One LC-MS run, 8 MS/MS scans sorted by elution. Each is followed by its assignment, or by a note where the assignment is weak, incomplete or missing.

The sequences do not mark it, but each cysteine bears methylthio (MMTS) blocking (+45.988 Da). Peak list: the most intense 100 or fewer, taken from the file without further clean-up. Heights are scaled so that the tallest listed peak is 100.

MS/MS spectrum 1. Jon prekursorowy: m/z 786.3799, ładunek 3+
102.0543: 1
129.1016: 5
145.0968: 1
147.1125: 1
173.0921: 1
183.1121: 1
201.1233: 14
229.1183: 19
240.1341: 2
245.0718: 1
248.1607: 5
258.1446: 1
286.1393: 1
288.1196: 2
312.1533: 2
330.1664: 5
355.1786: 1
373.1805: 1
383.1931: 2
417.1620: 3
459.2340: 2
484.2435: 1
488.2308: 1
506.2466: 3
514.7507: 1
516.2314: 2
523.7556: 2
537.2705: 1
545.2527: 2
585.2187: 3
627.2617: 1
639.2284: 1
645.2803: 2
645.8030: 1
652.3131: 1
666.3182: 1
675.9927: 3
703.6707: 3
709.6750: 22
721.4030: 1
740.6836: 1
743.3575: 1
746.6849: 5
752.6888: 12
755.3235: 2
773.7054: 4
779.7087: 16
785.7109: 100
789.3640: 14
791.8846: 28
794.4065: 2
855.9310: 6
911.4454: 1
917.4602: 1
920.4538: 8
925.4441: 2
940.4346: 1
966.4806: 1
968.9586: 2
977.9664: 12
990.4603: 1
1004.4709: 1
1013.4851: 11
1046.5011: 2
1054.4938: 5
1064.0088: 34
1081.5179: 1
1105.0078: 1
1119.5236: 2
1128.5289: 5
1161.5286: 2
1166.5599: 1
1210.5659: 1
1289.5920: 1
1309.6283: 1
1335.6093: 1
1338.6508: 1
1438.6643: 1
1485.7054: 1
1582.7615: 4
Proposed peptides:
1. VETADEKPPVQDEKPADEETK via the M+2 peak	99%
Stretches of unproven order: P15-D17
Peaks accounted for:
precursor 3+ 785.7109
y19 2+ 1064.0088
y14 2+ 791.8846
y19 3+ 709.6750
b2 229.1183
precursor-H2O 3+ 779.7087
a2 201.1233
y7 789.3640
y20 3+ 752.6888
y17 2+ 977.9664
y18 2+ 1013.4851
y16 2+ 920.4538
y15 2+ 855.9310
y1-H2O 129.1016
y20 2+ 1128.5289
y2 248.1607
b19 2+ 1054.4938
b3 330.1664
y14 1582.7615
int(ETAD) 417.1620
y4 506.2466
y18 3+ 675.9927
y9 2+ 523.7556
int(EK-H2O) 240.1341
b4-H2O 383.1931
y9 1046.5011
y20-H2O 2+ 1119.5236
y10 1161.5286
b17 2+ 925.4441
b5 516.2314
y17-H2O 2+ 968.9586
int(TAD) 288.1196
b3-H2O 312.1533
y8 2+ 459.2340
y8 917.4602
y16-H2O 2+ 911.4454
b12 1309.6283
y1 147.1125
y13 2+ 743.3575
b13 1438.6643
y18-H2O 2+ 1004.4709
y9-H2O 2+ 514.7507
b6-H2O 627.2617
int(TA) 173.0921
b20 2+ 1105.0078
y11 1289.5920
int(EK) 258.1446
y13 1485.7054
int(PPVQD) 537.2705
b9 2+ 484.2435
int(TA-CO) 145.0968
imm(E) 102.0543
y4-H2O 488.2308

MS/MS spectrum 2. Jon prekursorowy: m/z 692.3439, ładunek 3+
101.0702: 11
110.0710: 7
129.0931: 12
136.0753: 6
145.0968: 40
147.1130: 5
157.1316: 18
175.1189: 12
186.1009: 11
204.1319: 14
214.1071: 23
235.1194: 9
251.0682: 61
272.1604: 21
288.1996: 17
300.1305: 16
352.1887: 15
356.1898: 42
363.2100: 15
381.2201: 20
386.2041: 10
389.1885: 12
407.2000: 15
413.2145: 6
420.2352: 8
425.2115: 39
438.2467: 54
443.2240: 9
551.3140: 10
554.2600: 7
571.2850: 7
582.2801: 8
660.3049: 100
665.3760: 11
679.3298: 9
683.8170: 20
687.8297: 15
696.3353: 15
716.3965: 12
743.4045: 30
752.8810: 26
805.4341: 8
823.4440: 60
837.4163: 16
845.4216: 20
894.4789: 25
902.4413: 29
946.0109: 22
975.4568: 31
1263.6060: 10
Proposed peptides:
1. TAVNGQLQN[Ammonia-loss]GNTAGTNLPHGK	35%
2. TAVNGQLQNGN[Ammonia-loss]TAGTNLPHGK	35%
3. TAVNGQLQ[Ammonia-loss]NGNTAGTNLPHGK	5%
These differ only in where the modification sits.
Peaks accounted for for the first candidate:
y8 823.4440
y4 438.2467
a2 145.0968
b5-H2O 425.2115
y18 2+ 902.4413
y15 2+ 752.8810
y9 894.4789
b3 272.1604
y17 2+ 845.4216
int(NGQ) 300.1305
y14 2+ 696.3353
y14-NH3 2+ 687.8297
y2 204.1319
y6 665.3760
imm(Q) 101.0702
y13 1263.6060
b4 386.2041
int(PH) 235.1194
b5 443.2240
y8-H2O 805.4341
y4-H2O 420.2352
imm(H) 110.0710
b6 571.2850
b6-NH3 554.2600
int(NGQL) 413.2145
y1 147.1130

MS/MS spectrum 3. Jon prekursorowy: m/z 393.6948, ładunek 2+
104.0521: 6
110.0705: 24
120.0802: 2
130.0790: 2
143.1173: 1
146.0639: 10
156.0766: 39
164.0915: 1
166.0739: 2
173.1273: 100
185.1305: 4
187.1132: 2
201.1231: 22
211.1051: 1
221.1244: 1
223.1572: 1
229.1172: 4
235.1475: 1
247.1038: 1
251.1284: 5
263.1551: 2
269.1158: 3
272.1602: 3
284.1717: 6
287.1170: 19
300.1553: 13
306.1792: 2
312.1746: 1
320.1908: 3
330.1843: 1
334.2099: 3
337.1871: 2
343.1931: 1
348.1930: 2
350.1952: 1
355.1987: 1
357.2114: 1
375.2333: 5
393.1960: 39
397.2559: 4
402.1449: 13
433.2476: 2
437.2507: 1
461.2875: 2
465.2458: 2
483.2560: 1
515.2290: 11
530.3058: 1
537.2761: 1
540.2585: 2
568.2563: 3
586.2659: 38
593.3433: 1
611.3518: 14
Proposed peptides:
1. SLALDMH	98%
Stretches of unproven order: S1-L2
Peaks accounted for:
a2 173.1273
y1 156.0766
y5 586.2659
imm(H) 110.0705
b2 201.1231
y2 287.1170
int(ALD) 300.1553
y3 402.1449
y4 515.2290
imm(M) 104.0521
int(LD) 229.1172
b3 272.1602
y5-H2O 568.2563

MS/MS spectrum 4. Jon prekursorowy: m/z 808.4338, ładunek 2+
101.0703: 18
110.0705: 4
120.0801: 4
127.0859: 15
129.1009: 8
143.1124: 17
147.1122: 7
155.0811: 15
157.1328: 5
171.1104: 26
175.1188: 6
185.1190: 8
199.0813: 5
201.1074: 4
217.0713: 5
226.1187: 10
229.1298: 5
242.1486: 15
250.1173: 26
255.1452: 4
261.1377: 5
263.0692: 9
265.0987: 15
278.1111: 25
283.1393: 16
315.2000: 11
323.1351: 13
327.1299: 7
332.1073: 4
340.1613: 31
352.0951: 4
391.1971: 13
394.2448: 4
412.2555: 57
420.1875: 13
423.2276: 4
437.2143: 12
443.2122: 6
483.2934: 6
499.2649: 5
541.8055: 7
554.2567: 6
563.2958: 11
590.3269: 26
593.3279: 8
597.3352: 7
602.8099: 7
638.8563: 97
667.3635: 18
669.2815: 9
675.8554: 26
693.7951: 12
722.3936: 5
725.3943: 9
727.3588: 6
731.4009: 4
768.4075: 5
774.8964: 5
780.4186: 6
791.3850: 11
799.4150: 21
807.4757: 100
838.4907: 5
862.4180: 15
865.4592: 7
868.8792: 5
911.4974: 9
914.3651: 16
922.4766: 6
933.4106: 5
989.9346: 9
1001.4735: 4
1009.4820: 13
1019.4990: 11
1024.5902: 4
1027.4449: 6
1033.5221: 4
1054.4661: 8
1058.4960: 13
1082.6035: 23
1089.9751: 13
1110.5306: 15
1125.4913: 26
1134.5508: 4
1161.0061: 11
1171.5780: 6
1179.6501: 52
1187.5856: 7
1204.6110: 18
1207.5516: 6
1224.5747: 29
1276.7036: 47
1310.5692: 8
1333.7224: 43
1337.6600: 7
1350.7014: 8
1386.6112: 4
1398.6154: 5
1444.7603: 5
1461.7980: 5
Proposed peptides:
1. GPQGPPPFLQNAPPAK	99%
Stretches of unproven order: G1-P2, P7-F8, P14-A15
Peaks accounted for:
y12 2+ 638.8563
y4 412.2555
y11 1179.6501
y12 1276.7036
y13 1333.7224
b4 340.1613
y11 2+ 590.3269
y10 1082.6035
precursor-H2O 2+ 799.4150
y13 2+ 667.3635
imm(Q) 101.0703
b12 1204.6110
b3 283.1393
a2 127.0859
b2 155.0811
int(LQ) 242.1486
b4-NH3 323.1351
b5-NH3 420.1875
b5 437.2143
y3 315.2000
int(PQ) 226.1187
y7 725.3943
y1-H2O 129.1009
b12-NH3 1187.5856
y1 147.1122
y6 597.3352
y10 2+ 541.8055
y5 483.2934
y14-NH3 1444.7603
y14 1461.7980
y8 838.4907
imm(F) 120.0801
y14 2+ 731.4009
a3 255.1452
y4-H2O 394.2448

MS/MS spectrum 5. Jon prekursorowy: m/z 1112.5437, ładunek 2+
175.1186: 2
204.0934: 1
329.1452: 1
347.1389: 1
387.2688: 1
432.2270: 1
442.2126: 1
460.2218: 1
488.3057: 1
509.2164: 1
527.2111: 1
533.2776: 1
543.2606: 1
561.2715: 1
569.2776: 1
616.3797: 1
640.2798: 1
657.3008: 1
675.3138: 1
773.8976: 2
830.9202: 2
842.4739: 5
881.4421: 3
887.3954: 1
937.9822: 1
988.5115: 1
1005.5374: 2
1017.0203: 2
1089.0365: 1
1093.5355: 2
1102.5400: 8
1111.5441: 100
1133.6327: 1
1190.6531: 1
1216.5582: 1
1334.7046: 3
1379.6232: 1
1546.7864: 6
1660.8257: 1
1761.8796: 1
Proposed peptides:
1. GMGTLTNPDGSGKYPEQTLVR via the M+3 peak	90%
Stretches of unproven order: G1-M2, P8-D9, G10-S11, P15-E16, Q17-T18, L19-V20
Peaks accounted for:
precursor-NH3 2+ 1102.5400
y14 1546.7864
y7 842.4739
y12 1334.7046
y16 2+ 881.4421
y8 1005.5374
y15 2+ 830.9202
y14 2+ 773.8976
y19 2+ 1017.0203
y1 175.1186
b14 1379.6232
b7-H2O 657.3008
y10 1190.6531
b6-H2O 543.2606
y17 2+ 937.9822
y15 1660.8257
b7 675.3138
b9 887.3954
b5-H2O 442.2126
y16 1761.8796
y18 2+ 988.5115
b4 347.1389
y5 616.3797
b13 1216.5582
b6 561.2715
a5 432.2270
y9 1133.6327
b5 460.2218
y3 387.2688
a6 533.2776

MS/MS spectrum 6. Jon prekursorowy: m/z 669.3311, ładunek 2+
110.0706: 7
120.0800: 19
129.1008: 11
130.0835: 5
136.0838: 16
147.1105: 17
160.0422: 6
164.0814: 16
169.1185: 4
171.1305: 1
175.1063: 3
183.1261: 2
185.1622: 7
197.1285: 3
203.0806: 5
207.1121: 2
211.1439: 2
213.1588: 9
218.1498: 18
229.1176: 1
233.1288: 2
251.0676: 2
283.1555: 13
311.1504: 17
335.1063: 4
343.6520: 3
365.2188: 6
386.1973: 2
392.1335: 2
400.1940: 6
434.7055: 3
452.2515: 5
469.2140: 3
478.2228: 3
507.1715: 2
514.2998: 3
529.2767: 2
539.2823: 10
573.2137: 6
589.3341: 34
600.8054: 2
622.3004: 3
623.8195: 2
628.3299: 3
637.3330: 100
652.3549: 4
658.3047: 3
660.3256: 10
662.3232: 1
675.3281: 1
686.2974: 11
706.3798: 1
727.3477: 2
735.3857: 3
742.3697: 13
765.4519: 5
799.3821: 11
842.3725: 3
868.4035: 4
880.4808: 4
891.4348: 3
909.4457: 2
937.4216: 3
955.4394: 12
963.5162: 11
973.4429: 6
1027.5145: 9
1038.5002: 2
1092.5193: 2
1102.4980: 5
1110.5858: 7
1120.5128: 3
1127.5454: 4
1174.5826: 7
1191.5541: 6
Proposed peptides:
1. [Delta:H(2)C(2)]-HFM[Oxidation]DLISSFAK	70%
Peaks accounted for:
precursor-CH4SO 2+ 637.3330
imm(F) 120.0800
y2 218.1498
b2 311.1504
y1 147.1105
b1 164.0814
a2 283.1555
b8-H2O 955.4394
b6 799.3821
y9-CH4SO 963.5162
y1-H2O 129.1008
b5 686.2974
precursor-H2O 2+ 660.3256
y5 539.2823
y9 1027.5145
y10-CH4SO 1110.5858
imm(H) 110.0706
y10 1174.5826
b4 573.2137
y3 365.2188
b8 973.4429
b6 2+ 400.1940
b10 1191.5541
y4 452.2515
b9-H2O 1102.4980
y7 765.4519
y8 880.4808
b7-H2O 868.4035
b10-CH4SO 1127.5454
b9 1120.5128
b8-H2O 2+ 478.2228
b6-CH4SO 735.3857
b7-H2O 2+ 434.7055
b5-CH4SO 622.3004
b5 2+ 343.6520
a5 658.3047
a9 1092.5193
b8-CH4SO 909.4457
int(DL) 229.1176

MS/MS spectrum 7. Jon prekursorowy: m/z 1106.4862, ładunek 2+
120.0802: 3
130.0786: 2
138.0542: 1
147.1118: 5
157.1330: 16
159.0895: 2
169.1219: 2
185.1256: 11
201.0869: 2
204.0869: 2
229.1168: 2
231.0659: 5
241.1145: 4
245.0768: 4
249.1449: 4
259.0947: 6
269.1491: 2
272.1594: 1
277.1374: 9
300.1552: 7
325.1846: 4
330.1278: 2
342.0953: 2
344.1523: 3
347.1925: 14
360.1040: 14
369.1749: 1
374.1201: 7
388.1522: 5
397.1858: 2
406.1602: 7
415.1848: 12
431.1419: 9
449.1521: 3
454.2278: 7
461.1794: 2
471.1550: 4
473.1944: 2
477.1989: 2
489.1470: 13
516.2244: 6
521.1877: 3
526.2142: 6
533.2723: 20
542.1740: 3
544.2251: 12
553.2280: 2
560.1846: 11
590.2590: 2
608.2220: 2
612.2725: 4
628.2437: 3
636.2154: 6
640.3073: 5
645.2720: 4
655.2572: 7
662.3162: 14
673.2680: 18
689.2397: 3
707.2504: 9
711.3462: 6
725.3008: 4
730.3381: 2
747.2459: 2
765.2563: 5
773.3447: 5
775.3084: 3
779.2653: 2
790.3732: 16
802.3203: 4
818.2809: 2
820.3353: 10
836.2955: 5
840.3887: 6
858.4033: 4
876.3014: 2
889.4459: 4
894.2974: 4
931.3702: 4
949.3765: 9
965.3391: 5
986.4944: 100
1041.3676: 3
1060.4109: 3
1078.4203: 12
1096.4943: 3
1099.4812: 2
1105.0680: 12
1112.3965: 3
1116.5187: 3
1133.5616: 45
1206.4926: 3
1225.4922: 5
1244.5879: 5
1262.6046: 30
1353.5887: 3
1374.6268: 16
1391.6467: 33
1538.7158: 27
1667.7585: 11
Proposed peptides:
1. AIDDEEFEEFPVQEWAEK via the M+1 peak	90%
Stretches of unproven order: A1-I2, A16-E17
Peaks accounted for:
y8 986.4944
y9 1133.5616
y11 1391.6467
y10 1262.6046
y12 1538.7158
y4 533.2723
b6 673.2680
y6 790.3732
y11-NH3 1374.6268
a2 157.1330
y3 347.1925
y5 662.3162
int(DDE) 360.1040
int(DDEE) 489.1470
b5 544.2251
b4 415.1848
b9 1078.4203
b2 185.1256
y13 1667.7585
b7 820.3353
b8 949.3765
int(EEF) 406.1602
int(DEE) 374.1201
b3 300.1552
int(PVQE) 454.2278
b6-H2O 655.2572
int(EE) 259.0947
int(PVQEWA) 711.3462
b5-H2O 526.2142
y10-H2O 1244.5879
b10 1225.4922
y1 147.1118
int(PVQEW) 640.3073
y6-NH3 773.3447
int(EEF-H2O) 388.1522
int(PVQ) 325.1846
a6 645.2720
y7 889.4459
int(DE) 245.0768
b7-H2O 802.3203
b8-H2O 931.3702
b9-H2O 1060.4109
imm(F) 120.0802
int(DEEF) 521.1877
imm(W) 159.0895
int(DDE-H2O) 342.0953
int(AE) 201.0869
int(FEEF) 553.2280
int(ID) 229.1168
a3 272.1594

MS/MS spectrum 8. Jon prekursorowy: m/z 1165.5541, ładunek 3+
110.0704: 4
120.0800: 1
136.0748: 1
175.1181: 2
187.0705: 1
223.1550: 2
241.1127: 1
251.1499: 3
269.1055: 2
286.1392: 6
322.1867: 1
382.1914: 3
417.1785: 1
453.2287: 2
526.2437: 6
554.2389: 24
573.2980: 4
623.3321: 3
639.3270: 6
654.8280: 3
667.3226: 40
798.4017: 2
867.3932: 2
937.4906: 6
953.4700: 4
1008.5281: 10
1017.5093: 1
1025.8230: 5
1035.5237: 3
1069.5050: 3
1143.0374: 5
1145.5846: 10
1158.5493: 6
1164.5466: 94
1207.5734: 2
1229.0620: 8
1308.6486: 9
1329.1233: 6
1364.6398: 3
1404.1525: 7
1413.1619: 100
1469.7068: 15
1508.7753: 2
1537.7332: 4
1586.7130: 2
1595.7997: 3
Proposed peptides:
1. DAVMHLPASIGDYTDFYSSIYHATNVGIMFR via the M+3 peak	99%
Stretches of unproven order: D1-A2, S9-I10, G11-D12, Y13-D15, S19-I20, T24-V26, G27-I28
Peaks accounted for:
y25 2+ 1413.1619
precursor 3+ 1164.5466
b6 667.3226
b5 554.2389
y26 2+ 1469.7068
y10 1145.5846
y9 1008.5281
y11 1308.6486
y21 2+ 1229.0620
y25-H2O 2+ 1404.1525
y8 937.4906
a6 639.3270
y23 2+ 1329.1233
a5 526.2437
precursor-H2O 3+ 1158.5493
b3 286.1392
y19 2+ 1143.0374
y10 2+ 573.2980
y16 2+ 953.4700
imm(H) 110.0704
int(HL) 251.1499
y28 3+ 1069.5050
y5 623.3321
y11 2+ 654.8280
y24 2+ 1364.6398
int(MHL) 382.1914
b10 1035.5237
y14 1595.7997
b12 1207.5734
y13 1508.7753
int(MH) 269.1055
b16 2+ 867.3932
b15 1586.7130
y3 453.2287
y14 2+ 798.4017
y1 175.1181
int(HL-CO) 223.1550
b10-H2O 1017.5093
b4 417.1785
b2 187.0705
imm(Y) 136.0748
imm(F) 120.0800
int(MH-CO) 241.1127
y2 322.1867

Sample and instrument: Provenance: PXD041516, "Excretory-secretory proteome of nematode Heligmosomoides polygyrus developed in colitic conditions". This sample is of Heligmosomoides polygyrus bakeri origin. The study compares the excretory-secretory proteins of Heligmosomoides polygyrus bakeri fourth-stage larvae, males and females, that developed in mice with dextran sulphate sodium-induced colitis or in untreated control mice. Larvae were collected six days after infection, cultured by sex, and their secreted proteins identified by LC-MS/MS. Recorded for this sample: material: excretory-secretory products; time: L4 stage (6 days post infection). Digestion of the proteins employed trypsin. The peptides were measured on LTQ Orbitrap Elite.